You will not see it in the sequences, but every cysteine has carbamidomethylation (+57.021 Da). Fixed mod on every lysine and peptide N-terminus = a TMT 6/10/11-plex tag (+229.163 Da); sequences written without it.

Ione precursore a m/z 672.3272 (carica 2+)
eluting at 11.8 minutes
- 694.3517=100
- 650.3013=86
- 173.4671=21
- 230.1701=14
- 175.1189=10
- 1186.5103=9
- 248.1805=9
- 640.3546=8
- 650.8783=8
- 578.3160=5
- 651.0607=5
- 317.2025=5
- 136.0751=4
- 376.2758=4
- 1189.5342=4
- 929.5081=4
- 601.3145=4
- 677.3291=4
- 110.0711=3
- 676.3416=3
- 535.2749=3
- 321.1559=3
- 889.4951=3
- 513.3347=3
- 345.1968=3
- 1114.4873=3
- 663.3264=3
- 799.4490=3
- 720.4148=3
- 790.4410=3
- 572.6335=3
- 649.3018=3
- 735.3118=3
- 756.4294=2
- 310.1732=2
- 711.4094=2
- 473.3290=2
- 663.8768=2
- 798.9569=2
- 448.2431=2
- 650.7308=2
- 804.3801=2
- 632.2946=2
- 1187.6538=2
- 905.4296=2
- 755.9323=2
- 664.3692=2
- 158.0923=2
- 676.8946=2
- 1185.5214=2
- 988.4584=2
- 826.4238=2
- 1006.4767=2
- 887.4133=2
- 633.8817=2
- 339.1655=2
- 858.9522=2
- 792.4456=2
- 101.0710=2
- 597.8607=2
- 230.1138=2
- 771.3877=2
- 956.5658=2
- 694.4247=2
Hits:
  SMSDPGTTYR [99%]
Chemical formula: C53[13C]4H91N14[15N]O20S
Calculated monoisotopic mass: 1342.6390 Da
Intensity explained: 62%
Bonds covered: 8 of 9
Protein: Pyruvate dehydrogenase E1 component subunit alpha, mitochondrial (CTHT_0069820, G0SHF3)
Protein positions: 312-321
Species: Chaetomium thermophilum
Precursor neutral mass: 1342.640 Da
Order not shown by the fragments: P5-G6
Peaks accounted for: imm. Y 136.08; y1-NH3 158.09; y1 175.12; whole tag 230.17; b1 317.20; y2-NH3 321.16; y6-NH3++ 339.17; b2 448.24; b3 535.27; b4-H2O 632.29; b4 650.30; precursor-H2O++ 663.33; y6-H2O 676.34; y6-NH3 677.33; y6 694.35; b6 804.38; b7-H2O 887.41; b7 905.43; b8-H2O 988.46; b8 1006.48

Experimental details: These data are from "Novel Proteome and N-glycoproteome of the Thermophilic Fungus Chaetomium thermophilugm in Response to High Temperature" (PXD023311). The analysed material came from Thermochaetoides thermophila. Proteolysis: trypsin. Instrument used: Q Exactive Plus. Fragmentation used: HCD.